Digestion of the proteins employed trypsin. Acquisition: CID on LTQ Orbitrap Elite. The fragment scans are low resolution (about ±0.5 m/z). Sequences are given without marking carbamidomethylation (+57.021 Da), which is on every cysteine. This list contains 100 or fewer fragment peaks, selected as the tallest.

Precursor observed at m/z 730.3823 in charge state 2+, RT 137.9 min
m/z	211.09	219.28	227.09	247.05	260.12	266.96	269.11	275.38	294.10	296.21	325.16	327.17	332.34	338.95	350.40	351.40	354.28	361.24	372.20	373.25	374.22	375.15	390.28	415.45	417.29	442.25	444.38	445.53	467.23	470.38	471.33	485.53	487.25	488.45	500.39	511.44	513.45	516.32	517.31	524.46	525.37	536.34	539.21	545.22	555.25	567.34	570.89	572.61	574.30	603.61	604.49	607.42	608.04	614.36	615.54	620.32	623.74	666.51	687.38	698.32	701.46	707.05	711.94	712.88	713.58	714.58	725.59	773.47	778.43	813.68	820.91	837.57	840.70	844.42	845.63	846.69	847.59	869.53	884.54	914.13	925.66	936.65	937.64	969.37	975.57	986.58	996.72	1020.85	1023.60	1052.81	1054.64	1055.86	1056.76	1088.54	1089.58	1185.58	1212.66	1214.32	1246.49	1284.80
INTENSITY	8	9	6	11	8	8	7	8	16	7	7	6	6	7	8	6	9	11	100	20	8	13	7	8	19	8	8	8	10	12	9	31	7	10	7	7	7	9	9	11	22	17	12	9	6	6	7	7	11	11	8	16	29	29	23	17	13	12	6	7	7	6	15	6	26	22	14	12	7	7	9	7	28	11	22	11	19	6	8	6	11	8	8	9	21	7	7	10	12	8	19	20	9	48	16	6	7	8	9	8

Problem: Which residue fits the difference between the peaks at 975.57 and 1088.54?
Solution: The gap is 112.97, which matches leucine or isoleucine (L/I), residue mass 113.08.

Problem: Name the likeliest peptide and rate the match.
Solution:
1) DMPFELIEIPAGK (confidence 99%)

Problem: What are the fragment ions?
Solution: {"a2": 219.28, "b2": 247.05, "y3": 275.38, "y4-H2O": 354.28, "y4": 372.20, "y4 M+1": 373.25, "y5 or y9(2+)": 485.53, "y11(2+)": 607.42, "y6": 614.36, "b5": 620.32, "y8": 840.70, "b8": 975.57, "b9": 1088.54, "b9 M+1": 1089.58, "b10": 1185.58}

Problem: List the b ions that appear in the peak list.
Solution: b2, b5, b8, b9 and b10.